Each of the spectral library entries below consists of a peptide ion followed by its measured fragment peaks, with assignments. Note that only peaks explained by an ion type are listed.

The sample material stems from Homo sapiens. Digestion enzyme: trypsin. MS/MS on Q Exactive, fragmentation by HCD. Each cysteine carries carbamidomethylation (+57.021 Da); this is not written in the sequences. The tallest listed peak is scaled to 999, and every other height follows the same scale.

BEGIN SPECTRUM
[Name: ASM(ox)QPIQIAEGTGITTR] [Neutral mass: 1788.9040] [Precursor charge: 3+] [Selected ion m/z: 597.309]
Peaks
- pico 101.071 intens. 623 [imm Q]
- pico 102.055 intens. 218 [imm E]
- pico 131.081 intens. 189 [a2]
- pico 157.133 intens. 184 [internal-IA-CO]
- pico 159.076 intens. 253 [b2]
- pico 173.092 intens. 126 [internal-AE-CO]
- pico 175.119 intens. 443 [y1]
- pico 183.149 intens. 310 [internal-PI-CO]
- pico 185.128 intens. 275 [internal-IA]
- pico 201.086 intens. 245 [internal-AE]
- pico 211.144 intens. 164 [internal-PI]
- pico 259.140 intens. 110 [y2-NH3]
- pico 272.160 intens. 173 [internal-TGI]
- pico 276.100 intens. 274 [internal-M(ox)Q]
- pico 276.167 intens. 139 [y2]
- pico 339.202 intens. 448 [internal-QPI]
- pico 360.187 intens. 130 [y3-NH3]
- pico 363.131 intens. 169 [internal-SM(ox)Q]
- pico 377.214 intens. 412 [y3]
- pico 416.159 intens. 108 [b4-H2O]
- pico 434.169 intens. 421 [b4]
- pico 490.298 intens. 161 [y4]
- pico 531.221 intens. 178 [b5]
- pico 547.319 intens. 507 [y5]
- pico 644.304 intens. 348 [b6]
- pico 648.362 intens. 188 [y6]
- pico 687.375 intens. 140 [y7-H2O]
- pico 705.386 intens. 999 [y7]
- pico 772.361 intens. 427 [b7]
- pico 816.418 intens. 242 [y15^2+]
- pico 834.429 intens. 850 [y8]
- pico 885.446 intens. 111 [b8]
- pico 887.451 intens. 249 [y9-H2O]
- pico 905.465 intens. 711 [y9]
- pico 1018.542 intens. 275 [y10]
END SPECTRUM
ID confidence: 0.99

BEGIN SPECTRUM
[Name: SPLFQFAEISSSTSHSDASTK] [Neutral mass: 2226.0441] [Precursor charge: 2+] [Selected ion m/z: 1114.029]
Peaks
- pico 110.071 intens. 199 [imm H]
- pico 120.081 intens. 390 [imm F]
- pico 147.113 intens. 94 [y1]
- pico 157.097 intens. 292 [a2]
- pico 183.149 intens. 115 [internal-PL-CO]
- pico 185.092 intens. 524 [b2]
- pico 211.144 intens. 91 [internal-PL]
- pico 276.133 intens. 431 [internal-FQ]
- pico 280.165 intens. 351 [b3-H2O]
- pico 298.174 intens. 999 [b3]
- pico 335.191 intens. 75 [y3]
- pico 347.171 intens. 63 [internal-QFA]
- pico 358.210 intens. 236 [internal-PLF]
- pico 406.229 intens. 229 [y4]
- pico 417.248 intens. 313 [a4]
- pico 445.244 intens. 340 [b4]
- pico 486.270 intens. 259 [internal-PLFQ]
- pico 494.237 intens. 61 [internal-FQFA]
- pico 521.254 intens. 62 [y5]
- pico 555.291 intens. 81 [b5-H2O]
- pico 556.282 intens. 103 [b5-NH3]
- pico 573.303 intens. 489 [b5]
- pico 608.289 intens. 274 [y6]
- pico 692.373 intens. 62 [a6]
- pico 703.353 intens. 79 [b6-NH3]
- pico 720.369 intens. 113 [b6]
- pico 745.344 intens. 224 [y7]
- pico 791.399 intens. 112 [b7]
- pico 832.382 intens. 194 [y8]
- pico 920.441 intens. 186 [b8]
- pico 933.424 intens. 104 [y9]
- pico 1020.455 intens. 105 [y10]
- pico 1107.477 intens. 262 [y11]
- pico 1177.514 intens. 77 [y12-NH3]
- pico 1194.515 intens. 753 [y12]
- pico 1307.607 intens. 359 [y13]
- pico 1507.669 intens. 524 [y15]
- pico 1654.749 intens. 331 [y16]
END SPECTRUM
ID confidence: 0.99